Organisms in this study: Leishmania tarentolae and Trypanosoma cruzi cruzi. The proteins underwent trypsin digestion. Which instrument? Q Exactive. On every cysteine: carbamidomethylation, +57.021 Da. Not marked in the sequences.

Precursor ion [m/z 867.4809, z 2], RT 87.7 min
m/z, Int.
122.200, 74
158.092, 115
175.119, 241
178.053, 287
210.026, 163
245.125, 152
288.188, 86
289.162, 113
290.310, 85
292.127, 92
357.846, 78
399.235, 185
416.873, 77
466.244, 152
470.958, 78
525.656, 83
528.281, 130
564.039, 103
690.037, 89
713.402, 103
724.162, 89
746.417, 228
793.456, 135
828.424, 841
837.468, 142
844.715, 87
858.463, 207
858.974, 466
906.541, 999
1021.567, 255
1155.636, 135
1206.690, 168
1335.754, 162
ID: IEREGKDITLIGFSR, probability 99%
PTMs: none; Formula: C76H128N22O24; Calculated monoisotopic mass: 1732.9472 Da; Mass error: +0.0 ppm; Matched intensity: 67%; Bond coverage: 9 of 14; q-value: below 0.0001; Organism: Leishmania tarentolae; Measured neutral mass: 1732.947 Da; Stretches of unproven order: I1-E2, G5-K6, T9-L10, G12-S14
Peaks accounted for: 158.092 is y(1)-17, 175.119 is y(1), 245.125 is y(2)-17, 292.127 is internal GFS, 399.235 is b(3), 466.244 is y(4), 528.281 is b(4), 746.417 is y(13)^2, 793.456 is y(7), 828.424 is b(7), 858.974 is prec-17^2, 906.541 is y(8), 1021.567 is y(9), 1155.636 is b(10), 1206.690 is y(11)